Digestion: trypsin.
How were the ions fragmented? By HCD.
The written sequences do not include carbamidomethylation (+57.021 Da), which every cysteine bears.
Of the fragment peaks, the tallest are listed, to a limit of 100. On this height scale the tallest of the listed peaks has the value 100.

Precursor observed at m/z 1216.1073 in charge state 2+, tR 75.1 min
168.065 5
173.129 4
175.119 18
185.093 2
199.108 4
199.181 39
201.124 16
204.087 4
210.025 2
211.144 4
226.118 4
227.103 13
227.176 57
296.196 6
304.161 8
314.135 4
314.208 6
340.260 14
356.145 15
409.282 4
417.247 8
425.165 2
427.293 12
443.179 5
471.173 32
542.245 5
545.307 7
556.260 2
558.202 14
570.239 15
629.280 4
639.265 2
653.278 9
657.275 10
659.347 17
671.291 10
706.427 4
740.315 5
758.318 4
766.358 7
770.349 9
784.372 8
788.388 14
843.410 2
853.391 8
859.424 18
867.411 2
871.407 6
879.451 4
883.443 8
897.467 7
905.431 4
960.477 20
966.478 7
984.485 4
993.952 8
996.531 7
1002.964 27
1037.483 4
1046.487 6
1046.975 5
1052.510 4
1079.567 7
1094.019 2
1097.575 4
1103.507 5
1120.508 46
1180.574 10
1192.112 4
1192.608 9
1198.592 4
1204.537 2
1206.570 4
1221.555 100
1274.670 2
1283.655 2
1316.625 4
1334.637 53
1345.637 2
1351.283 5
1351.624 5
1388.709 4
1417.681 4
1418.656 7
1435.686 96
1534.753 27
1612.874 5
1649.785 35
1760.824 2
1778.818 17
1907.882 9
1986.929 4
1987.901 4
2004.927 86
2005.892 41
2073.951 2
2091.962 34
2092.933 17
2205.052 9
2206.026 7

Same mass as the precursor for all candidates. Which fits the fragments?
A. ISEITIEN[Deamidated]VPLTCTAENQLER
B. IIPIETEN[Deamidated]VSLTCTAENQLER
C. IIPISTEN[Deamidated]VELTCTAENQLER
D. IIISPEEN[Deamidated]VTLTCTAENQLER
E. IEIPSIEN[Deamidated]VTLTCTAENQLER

Choice D, IIISPEEN[Deamidated]VTLTCTAENQLER.

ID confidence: 0.99
Assigned peaks: 175.119 y(1); 304.161 y(2); 417.247 y(3); 545.307 y(4); 659.347 y(5); 788.388 y(6); 859.424 y(7); 960.477 y(8); 1120.508 y(9); 1221.555 y(10); 1334.637 y(11); 1435.686 y(12); 1534.753 y(13); 1649.785 y(14); 1778.818 y(15); 1907.882 y(16); 2004.927 y(17); 1002.964 y(17)^2; 2091.962 y(18); 1046.487 y(18)^2; 2205.052 y(19); 227.176 b(2); 340.260 b(3); 427.293 b(4); 897.467 b(8); 996.531 b(9); 1097.575 b(10); 1204.537 y(10)-17; 1316.625 y(11)-18; 1417.681 y(12)-18; 1418.656 y(12)-17; 1760.824 y(15)-18; 1986.929 y(17)-18; 1987.901 y(17)-17; 993.952 y(17)-18^2; 2073.951 y(18)-18; 1037.483 y(18)-18^2; 1094.019 y(19)-18^2; 409.282 b(4)-18; 879.451 b(8)-18; 1079.567 b(10)-18; 199.181 a(2); 173.129 internal-IS-28; 185.093 internal-SP; 199.108 internal-PE-28; 201.124 internal-IS; 227.103 internal-PE; 296.196 internal-IIS-18; 314.135 internal-SPE; 314.208 internal-IIS; 356.145 internal-PEE; 443.179 internal-SPEE; 471.173 internal-PEEN[Deamidated]; 570.239 internal-PEEN[Deamidated]V; 671.291 internal-PEEN[Deamidated]VT